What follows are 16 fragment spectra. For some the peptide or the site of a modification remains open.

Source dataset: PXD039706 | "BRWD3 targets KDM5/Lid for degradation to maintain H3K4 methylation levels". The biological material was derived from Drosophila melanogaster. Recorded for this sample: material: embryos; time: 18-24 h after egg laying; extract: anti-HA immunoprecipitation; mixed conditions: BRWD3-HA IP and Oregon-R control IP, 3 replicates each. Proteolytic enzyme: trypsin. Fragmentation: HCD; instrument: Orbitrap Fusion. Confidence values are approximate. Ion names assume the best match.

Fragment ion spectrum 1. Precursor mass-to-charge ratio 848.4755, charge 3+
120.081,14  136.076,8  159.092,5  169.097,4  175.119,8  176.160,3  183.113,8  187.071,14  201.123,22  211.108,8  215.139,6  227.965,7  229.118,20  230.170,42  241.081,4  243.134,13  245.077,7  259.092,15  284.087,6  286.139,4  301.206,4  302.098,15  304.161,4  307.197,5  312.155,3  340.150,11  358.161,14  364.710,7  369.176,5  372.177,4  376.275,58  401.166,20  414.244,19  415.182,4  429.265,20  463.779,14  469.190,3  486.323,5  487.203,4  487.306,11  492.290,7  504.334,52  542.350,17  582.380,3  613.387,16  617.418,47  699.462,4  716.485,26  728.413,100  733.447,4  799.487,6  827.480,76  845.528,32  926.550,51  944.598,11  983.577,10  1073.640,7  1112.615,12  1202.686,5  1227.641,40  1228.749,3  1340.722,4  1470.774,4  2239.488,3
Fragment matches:
mz,ion
376.275,y(1) +K[TMT6plex]
301.206,b(1) +[TMT6plex]-A
429.265,b(2) +Q
542.350,b(3) +L
613.387,b(4) +A
728.413,b(5) +D
1112.615,y(19)-H2O^2
1340.722,b(11)-H2O
230.170,cleaved tag
Putative peptide: [TMT6plex]-AQLADTSDILTTLDLAPPTK[TMT6plex] at M+1
Conf.: very weak, 30%
Lower-ranked matches: [TMT6plex]-ALQWFNSALRQPEVRITER (very weak, 5%)
The fragments do not clearly separate these candidates.

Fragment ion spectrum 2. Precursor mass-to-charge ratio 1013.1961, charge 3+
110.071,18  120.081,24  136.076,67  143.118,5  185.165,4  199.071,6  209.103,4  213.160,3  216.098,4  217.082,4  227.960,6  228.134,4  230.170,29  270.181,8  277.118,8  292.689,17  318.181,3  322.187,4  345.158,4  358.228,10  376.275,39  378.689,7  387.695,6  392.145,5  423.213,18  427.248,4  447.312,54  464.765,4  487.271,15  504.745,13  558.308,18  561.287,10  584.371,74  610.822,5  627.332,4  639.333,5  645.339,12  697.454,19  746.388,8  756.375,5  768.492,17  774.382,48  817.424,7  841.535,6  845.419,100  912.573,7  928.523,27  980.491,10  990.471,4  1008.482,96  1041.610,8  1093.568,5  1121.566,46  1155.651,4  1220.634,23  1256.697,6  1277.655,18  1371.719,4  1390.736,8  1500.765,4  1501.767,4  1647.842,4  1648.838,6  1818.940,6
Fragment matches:
mz,ion
376.275,y(1) +K[TMT6plex]
447.312,y(2) +A
584.371,y(3) +H
292.689,y(3)^2
697.454,y(4) +I
768.492,y(5) +A
928.523,y(6) +C[Carbamidomethyl]
464.765,y(6)^2
1041.610,y(7) +L
1155.651,y(8) +N
1256.697,y(9) +T
1371.719,y(10) +D
1500.765,y(11) +E
1647.842,y(12) +F
358.228,b(1) +[TMT6plex]-Q
487.271,b(2) +E
558.308,b(3) +A
645.339,b(4) +S
774.382,b(5) +E
845.419,b(6) +A
1008.482,b(7) +Y
1121.566,b(8) +L
1220.634,b(9) +V
1277.655,b(10) +G
1390.736,b(11) +L
627.332,b(4)-H2O
756.375,b(5)-H2O
990.471,b(7)-H2O
1648.838,b(13)-H2O
746.388,a(5)
817.424,a(6)
980.491,a(7)
1093.568,a(8)
185.165,int LV-CO
199.071,int SE-H2O
209.103,int HA
213.160,int LV
216.098,int TN
217.082,int SE
228.134,int NL
270.181,int LVG
277.118,int FE
318.181,int GLF
322.187,int AIH
345.158,int LC[Carbamidomethyl]A
392.145,int FED
110.071,H immonium
120.081,F immonium
136.076,Y immonium
230.170,cleaved tag
1501.767,y(11) M+1
Putative peptide: [TMT6plex]-QEASEAYLVGLFEDTNLC[Carbamidomethyl]AIHAK[TMT6plex]
Conf.: very strong, 99%

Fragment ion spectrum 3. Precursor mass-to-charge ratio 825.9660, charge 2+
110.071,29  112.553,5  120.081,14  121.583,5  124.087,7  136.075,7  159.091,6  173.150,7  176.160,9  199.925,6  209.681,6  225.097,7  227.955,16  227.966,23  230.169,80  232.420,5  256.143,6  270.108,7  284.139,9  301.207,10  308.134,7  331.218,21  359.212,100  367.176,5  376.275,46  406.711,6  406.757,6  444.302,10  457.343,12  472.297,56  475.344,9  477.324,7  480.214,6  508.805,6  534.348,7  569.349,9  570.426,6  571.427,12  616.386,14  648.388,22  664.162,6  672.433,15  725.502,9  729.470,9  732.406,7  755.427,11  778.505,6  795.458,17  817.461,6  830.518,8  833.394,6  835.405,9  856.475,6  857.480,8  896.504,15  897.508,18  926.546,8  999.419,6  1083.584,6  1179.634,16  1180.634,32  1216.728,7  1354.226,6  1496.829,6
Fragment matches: nothing assigned
Putative peptide: no reliable match

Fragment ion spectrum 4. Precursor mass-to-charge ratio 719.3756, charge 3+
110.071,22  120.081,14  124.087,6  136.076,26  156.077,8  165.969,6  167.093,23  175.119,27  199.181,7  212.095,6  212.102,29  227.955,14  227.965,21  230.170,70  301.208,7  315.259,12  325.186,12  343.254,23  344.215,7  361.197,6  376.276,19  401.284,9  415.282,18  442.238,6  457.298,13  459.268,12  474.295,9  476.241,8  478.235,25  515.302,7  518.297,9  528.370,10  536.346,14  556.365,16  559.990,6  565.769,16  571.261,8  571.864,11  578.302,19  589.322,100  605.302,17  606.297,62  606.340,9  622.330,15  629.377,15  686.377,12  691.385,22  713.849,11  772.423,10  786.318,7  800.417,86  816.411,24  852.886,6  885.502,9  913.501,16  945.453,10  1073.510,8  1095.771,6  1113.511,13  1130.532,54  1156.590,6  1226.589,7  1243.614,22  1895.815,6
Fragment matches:
mz,ion
175.119,y(1) +R
459.268,y(4) +NVA
622.330,y(5) +Y
816.411,y(6) +H[Carbamidomethyl]
945.453,y(7) +E
1073.510,y(8) +Q
1130.532,y(9) +G
565.769,y(9)^2
1243.614,y(10) +I
343.254,b(1) +[TMT6plex]-I
474.295,b(2) +M
589.322,b(3) +D
686.377,b(4) +P
800.417,b(5) +N
913.501,b(6) +I
442.238,y(4)-NH3
605.302,y(5)-NH3
1113.511,y(9)-NH3
1226.589,y(10)-NH3
315.259,a(1)
772.423,a(5)
885.502,a(6)
212.102,int PN
325.186,int PNI
571.261,int H[Carbamidomethyl]YNV
110.071,H immonium
136.076,Y immonium
230.170,cleaved tag
Putative peptide: [TMT6plex]-IMDPNIIGQEH[Carbamidomethyl]YNVAR
Conf.: moderate, 75%

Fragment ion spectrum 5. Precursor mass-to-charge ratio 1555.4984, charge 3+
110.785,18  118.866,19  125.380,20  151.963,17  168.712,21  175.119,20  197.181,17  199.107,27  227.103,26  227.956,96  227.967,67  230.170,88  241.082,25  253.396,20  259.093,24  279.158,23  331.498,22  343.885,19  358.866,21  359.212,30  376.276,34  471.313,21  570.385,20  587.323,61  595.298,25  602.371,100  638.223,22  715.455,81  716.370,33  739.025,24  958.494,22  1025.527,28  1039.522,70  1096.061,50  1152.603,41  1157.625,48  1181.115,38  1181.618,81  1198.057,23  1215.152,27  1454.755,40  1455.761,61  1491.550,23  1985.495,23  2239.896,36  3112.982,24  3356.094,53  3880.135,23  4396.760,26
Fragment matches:
mz,ion
376.276,y(1) +K[TMT6plex]
602.371,y(3) +PE
715.455,y(4) +L
1157.625,y(8)
1454.755,y(11) +PEA
359.212,b(1) +[TMT6plex]-E
587.323,b(3) +LD
716.370,b(4) +E
958.494,b(6) +LE
1039.522,b(13)^2
1096.061,b(14)^2 +I
1152.603,b(15)^2 +I
1181.115,b(16)^2 +G
230.170,cleaved tag
1181.618,b(16)^2 M+1
1455.761,y(11) M+1
Putative peptide: [TMT6plex]-ELDELEQENFDK[TMT6plex]EIIGIPEPTPTLPEAPTEDLPEK[TMT6plex] at M+1
Conf.: strong, 90%

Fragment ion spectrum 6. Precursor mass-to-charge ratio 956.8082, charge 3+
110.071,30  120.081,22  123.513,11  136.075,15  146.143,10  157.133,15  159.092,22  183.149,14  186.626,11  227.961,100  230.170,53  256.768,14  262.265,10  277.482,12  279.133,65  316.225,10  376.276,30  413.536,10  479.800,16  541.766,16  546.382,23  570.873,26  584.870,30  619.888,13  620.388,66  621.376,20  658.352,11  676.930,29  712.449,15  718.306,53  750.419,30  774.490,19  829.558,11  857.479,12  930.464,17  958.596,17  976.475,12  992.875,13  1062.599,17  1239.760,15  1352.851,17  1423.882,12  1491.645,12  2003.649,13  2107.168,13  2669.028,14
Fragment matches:
mz,ion
376.276,y(1) +K[TMT6plex]
621.376,y(4) +ASS
750.419,y(5) +E
1062.599,y(8) +ALQ
658.352,b(3) +[TMT6plex]-HQY
930.464,b(6) +GNT
718.306,b(10)^2
110.071,H immonium
136.075,Y immonium
159.092,W immonium
230.170,cleaved tag
Putative peptide: [TMT6plex]-HQYGNTC[Carbamidomethyl]TEDLWAALQEASSK[TMT6plex] at M+1
Conf.: strong, 90%

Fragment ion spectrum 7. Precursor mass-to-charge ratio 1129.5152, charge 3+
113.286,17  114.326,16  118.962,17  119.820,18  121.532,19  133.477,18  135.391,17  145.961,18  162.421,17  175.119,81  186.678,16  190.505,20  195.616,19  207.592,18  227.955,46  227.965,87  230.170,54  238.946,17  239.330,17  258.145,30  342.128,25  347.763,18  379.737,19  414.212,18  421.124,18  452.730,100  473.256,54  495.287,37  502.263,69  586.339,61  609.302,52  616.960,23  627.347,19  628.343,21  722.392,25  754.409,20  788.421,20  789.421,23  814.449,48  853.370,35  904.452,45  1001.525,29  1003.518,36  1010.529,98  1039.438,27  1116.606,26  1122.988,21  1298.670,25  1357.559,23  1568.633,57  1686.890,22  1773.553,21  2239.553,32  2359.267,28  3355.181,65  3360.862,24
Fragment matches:
mz,ion
175.119,y(1) +R
609.302,y(5)
853.370,y(7) +ED
1039.438,y(9) +AD
1568.633,y(14)
495.287,b(2) +[TMT6plex]-QH
789.421,b(4) +FF
904.452,b(5) +D
452.730,b(5)^2
1003.518,b(6) +V
502.263,b(6)^2
1116.606,b(7) +L
258.145,int LGS
342.128,int PDE
230.170,cleaved tag
Putative peptide: [TMT6plex]-QHFFDVLGSGSADQVPDESTADEDSAFER at M+1
Conf.: strong, 90%

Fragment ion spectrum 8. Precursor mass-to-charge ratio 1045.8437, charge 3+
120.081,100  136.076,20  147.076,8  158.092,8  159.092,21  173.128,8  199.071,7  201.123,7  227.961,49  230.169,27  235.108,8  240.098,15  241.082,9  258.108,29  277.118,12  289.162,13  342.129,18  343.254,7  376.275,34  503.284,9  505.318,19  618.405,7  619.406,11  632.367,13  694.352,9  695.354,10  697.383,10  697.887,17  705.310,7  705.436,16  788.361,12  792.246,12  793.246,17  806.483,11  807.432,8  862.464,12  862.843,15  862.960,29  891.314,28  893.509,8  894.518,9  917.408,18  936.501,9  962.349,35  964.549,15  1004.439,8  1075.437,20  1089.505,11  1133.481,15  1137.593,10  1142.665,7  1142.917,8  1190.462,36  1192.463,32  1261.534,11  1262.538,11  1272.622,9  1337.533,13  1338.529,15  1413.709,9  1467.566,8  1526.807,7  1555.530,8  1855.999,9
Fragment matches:
mz,ion
289.162,y(3) +GGR
694.352,y(6) +YIE
807.432,y(7) +I
788.361,b(5)
917.408,b(6) +E
1004.439,b(7) +S
1133.481,b(8) +E
1261.534,b(9) +Q
158.092,y(1)-NH3
120.081,F immonium
136.076,Y immonium
230.169,cleaved tag
695.354,y(6) M+1
1262.538,b(9) M+1
Putative peptide: [TMT6plex]-EEQGDESEQFLSLFETEVIYIEGGR at M+2
Conf.: strong, 90%

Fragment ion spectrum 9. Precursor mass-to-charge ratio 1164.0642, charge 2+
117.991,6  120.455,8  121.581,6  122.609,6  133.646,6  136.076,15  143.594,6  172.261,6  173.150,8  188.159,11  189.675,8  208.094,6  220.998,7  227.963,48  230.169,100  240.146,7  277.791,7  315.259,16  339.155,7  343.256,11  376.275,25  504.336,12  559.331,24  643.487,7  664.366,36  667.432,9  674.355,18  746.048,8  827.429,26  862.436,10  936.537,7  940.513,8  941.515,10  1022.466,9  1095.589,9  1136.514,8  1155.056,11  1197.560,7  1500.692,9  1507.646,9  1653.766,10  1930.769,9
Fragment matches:
mz,ion
376.275,y(1) +K[TMT6plex]
504.336,y(2) +Q
664.366,y(3) +C[Carbamidomethyl]
827.429,y(4) +Y
940.513,y(5) +L
343.256,b(1) +[TMT6plex]-I
559.331,b(3) +TD
674.355,b(4) +D
862.436,b(6) +ST
1022.466,b(7) +C[Carbamidomethyl]
1136.514,b(8) +N
315.259,a(1)
1155.056,precursor-NH3^2
136.076,Y immonium
230.169,cleaved tag
941.515,y(5) M+1
Putative peptide: [TMT6plex]-ITDDSTC[Carbamidomethyl]NSYLYC[Carbamidomethyl]QK[TMT6plex] at M+1
Conf.: very strong, 99%

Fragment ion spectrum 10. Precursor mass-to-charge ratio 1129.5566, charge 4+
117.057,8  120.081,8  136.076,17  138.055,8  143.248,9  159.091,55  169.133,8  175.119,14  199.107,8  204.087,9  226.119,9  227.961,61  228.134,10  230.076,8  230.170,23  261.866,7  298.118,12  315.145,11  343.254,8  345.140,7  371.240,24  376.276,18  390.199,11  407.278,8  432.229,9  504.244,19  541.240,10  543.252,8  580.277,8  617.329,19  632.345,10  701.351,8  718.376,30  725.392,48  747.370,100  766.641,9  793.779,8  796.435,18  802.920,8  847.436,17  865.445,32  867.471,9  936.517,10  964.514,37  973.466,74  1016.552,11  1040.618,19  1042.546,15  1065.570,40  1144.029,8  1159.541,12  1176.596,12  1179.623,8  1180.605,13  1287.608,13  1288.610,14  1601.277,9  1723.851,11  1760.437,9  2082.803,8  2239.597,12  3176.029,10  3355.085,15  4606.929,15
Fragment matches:
mz,ion
175.119,y(1) +R
371.240,y(3) +PV
725.392,y(6) +PQE
796.435,y(7) +A
867.471,y(8) +A
1065.570,y(10) +PT
1179.623,y(11) +N
1723.851,y(16)
432.229,b(2) +[TMT6plex]-SD
632.345,b(4) +SL
747.370,b(5) +D
973.466,b(7) +PE
1159.541,b(8) +W
1287.608,b(9) +Q
199.107,int PT
226.119,int PQ
228.134,int NL
230.076,int DN
315.145,int WQ
541.240,int PEWQ
136.076,Y immonium
159.091,W immonium
230.170,cleaved tag
1288.610,b(9) M+1
Putative peptide: [TMT6plex]-SDSLDPEWQLIDNAYSANNSNLINLDTTNPTAAPQEPVR at M+2
Conf.: moderate, 80%

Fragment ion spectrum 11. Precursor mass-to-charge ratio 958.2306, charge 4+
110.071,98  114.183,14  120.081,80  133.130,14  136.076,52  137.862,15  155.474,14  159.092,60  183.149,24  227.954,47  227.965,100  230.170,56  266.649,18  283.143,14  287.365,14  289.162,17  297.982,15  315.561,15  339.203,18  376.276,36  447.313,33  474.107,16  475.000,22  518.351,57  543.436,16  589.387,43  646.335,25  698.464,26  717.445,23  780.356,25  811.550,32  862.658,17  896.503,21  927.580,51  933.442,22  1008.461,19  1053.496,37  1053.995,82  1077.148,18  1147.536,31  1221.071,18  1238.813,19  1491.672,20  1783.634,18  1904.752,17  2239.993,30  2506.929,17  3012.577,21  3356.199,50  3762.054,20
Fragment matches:
mz,ion
376.276,y(1) +K[TMT6plex]
447.313,y(2) +A
518.351,y(3) +A
589.387,y(4) +A
717.445,y(5) +Q
927.580,y(7) +PL
780.356,b(4)
1008.461,b(6) +VE
1053.496,b(16)^2
339.203,int QPL
120.081,F immonium
136.076,Y immonium
159.092,W immonium
230.170,cleaved tag
1053.995,b(16)^2 M+1
Putative peptide: [TMT6plex]-FEC[Carbamidomethyl]NVEPARDPTMSIEWFYNGQPLQAAAK[TMT6plex] at M+2
Conf.: moderate, 80%
Lower-ranked matches: [TMT6plex]-FEC[Carbamidomethyl]NVEPARDPTMSIEWFYN[Deamidated]GQPLQAAAK[TMT6plex] at M+1 (very weak, 5%)
Deamidation and a 13C precursor both add about 1 Da.

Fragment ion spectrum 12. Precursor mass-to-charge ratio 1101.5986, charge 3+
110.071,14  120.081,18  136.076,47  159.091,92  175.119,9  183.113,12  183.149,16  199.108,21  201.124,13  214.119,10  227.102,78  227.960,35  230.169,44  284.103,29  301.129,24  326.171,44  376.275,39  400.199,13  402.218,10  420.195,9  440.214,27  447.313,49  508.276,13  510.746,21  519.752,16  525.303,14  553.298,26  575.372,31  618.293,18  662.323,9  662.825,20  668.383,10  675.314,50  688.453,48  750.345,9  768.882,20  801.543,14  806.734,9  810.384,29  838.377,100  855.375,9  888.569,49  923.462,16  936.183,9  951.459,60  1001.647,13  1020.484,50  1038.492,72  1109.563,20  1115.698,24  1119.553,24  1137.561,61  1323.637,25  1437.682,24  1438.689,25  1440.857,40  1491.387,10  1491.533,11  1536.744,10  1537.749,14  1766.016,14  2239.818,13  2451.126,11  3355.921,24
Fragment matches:
mz,ion
376.275,y(1) +K[TMT6plex]
447.313,y(2) +A
575.372,y(3) +Q
688.453,y(4) +L
801.543,y(5) +I
888.569,y(6) +S
1001.647,y(7) +I
1115.698,y(8) +N
1440.857,y(11) +PLD
1766.016,y(14) +PEV
402.218,b(2) +[TMT6plex]-GD
618.293,b(4) +SE
675.314,b(5) +G
838.377,b(6) +Y
951.459,b(7) +I
1038.492,b(8) +S
1137.561,b(9) +V
1323.637,b(10) +W
1437.682,b(11) +N
1536.744,b(12) +V
1020.484,b(8)-H2O
1119.553,b(9)-H2O
810.384,a(6)
923.462,a(7)
1109.563,a(9)
183.113,int IS-H2O
199.108,int PE-CO
201.124,int IS
214.119,int NV
227.102,int PE
301.129,int WN
326.171,int VPE
400.199,int VWN
440.214,int NVPE
553.298,int PLDNI
136.076,Y immonium
159.091,W immonium
230.169,cleaved tag
1438.689,b(11) M+1
1537.749,b(12) M+1
Putative peptide: [TMT6plex]-GDSEGYISVWNVPEVPLDNISILQAK[TMT6plex] at M+1
Conf.: very strong, 99%

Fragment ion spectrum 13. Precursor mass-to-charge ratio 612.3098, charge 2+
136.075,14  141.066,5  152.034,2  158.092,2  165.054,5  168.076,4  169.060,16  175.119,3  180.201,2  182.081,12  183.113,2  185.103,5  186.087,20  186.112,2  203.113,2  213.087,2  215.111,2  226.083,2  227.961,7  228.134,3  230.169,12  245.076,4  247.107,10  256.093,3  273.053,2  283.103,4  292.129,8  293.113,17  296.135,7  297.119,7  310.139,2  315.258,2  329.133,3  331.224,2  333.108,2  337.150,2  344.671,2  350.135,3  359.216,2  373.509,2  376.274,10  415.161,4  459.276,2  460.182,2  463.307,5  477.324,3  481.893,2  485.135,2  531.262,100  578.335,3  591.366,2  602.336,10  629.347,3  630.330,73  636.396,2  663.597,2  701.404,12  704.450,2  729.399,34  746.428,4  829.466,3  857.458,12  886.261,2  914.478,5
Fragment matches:
mz,ion
182.081,y(1) +Y
310.139,y(2) +Q
359.216,b(1) +[TMT6plex]-E
531.262,b(3) +GD
630.330,b(4) +V
729.399,b(5) +V
857.458,b(6) +Q
914.478,b(7) +G
292.129,y(2)-H2O
293.113,y(2)-NH3
350.135,y(3)-NH3
602.336,a(4)
701.404,a(5)
829.466,a(6)
158.092,int QG-CO
186.087,int QG
228.134,int VQ
136.075,Y immonium
230.169,cleaved tag
Putative peptide: [TMT6plex]-EGDVVQGQY
Conf.: very strong, 99%

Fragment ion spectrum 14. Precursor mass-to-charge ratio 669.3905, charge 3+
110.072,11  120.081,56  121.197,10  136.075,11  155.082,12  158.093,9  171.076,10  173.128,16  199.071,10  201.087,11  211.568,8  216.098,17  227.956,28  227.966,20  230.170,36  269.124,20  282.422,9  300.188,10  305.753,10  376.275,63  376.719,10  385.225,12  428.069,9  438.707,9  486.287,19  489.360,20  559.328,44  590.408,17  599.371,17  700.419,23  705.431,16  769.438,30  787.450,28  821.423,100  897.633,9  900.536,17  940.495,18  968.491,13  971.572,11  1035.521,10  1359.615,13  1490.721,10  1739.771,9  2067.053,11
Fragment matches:
mz,ion
376.275,y(1) +K[TMT6plex]
489.360,y(2) +I
590.408,y(3) +T
705.431,y(4) +D
486.287,b(2) +[TMT6plex]-QQ
599.371,b(3) +L
700.419,b(4) +T
787.450,b(5) +S
900.536,b(6) +I
971.572,b(7) +A
769.438,b(5)-H2O
230.170,cleaved tag
Putative peptide: [TMT6plex]-QQLTSIAESLDTIK[TMT6plex] at M+1
Conf.: very strong, 99%

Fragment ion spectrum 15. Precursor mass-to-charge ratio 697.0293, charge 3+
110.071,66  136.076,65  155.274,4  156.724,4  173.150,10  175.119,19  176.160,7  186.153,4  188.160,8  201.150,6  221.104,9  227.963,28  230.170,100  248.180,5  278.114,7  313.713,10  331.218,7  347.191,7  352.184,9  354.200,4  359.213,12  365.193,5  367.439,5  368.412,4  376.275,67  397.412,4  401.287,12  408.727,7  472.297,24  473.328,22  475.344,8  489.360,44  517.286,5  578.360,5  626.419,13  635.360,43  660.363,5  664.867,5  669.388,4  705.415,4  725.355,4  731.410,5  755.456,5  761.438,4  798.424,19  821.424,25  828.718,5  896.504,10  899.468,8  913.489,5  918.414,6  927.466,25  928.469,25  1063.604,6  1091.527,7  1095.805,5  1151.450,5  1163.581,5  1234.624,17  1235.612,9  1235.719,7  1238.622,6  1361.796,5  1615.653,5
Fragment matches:
mz,ion
376.275,y(1) +K[TMT6plex]
489.360,y(2) +L
626.419,y(3) +H
313.713,y(3)^2
755.456,y(4) +E
359.213,b(1) +[TMT6plex]-E
472.297,b(2) +L
635.360,b(3) +Y
798.424,b(4) +Y
927.466,b(5) +E
331.218,a(1)
899.468,a(5)
278.114,int YN
110.071,H immonium
136.076,Y immonium
230.170,cleaved tag
928.469,b(5) M+1
Putative peptide: [TMT6plex]-ELYYEYNEEHLK[TMT6plex] at M+1
Conf.: very strong, 99%

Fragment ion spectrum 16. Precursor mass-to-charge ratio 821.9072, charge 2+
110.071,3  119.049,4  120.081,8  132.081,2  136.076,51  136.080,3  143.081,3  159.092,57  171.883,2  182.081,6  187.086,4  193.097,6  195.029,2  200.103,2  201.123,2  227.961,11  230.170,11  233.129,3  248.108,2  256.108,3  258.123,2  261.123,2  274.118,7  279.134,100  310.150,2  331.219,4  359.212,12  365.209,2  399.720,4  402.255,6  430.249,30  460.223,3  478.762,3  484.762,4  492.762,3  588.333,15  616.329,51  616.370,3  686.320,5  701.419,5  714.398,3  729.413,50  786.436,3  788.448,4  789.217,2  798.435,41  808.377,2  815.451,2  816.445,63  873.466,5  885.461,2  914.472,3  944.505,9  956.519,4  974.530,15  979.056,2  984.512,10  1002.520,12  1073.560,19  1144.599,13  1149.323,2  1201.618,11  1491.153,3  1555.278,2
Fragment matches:
mz,ion
182.081,y(1) +Y
279.134,y(2) +P
359.212,b(1) +[TMT6plex]-E
430.249,b(2) +A
616.329,b(3) +W
729.413,b(4) +L
816.445,b(5) +S
1002.520,b(6) +W
1073.560,b(7) +A
1144.599,b(8) +A
1201.618,b(9) +G
261.123,y(2)-H2O
798.435,b(5)-H2O
984.512,b(6)-H2O
331.219,a(1)
402.255,a(2)
588.333,a(3)
701.419,a(4)
788.448,a(5)
974.530,a(6)
143.081,int AA
200.103,int AAG
201.123,int LS
256.108,int SW-H2O
258.123,int AW
274.118,int SW
136.076,Y immonium
159.092,W immonium
230.170,cleaved tag
Putative peptide: [TMT6plex]-EAWLSWAAGYPY
Conf.: very strong, 99%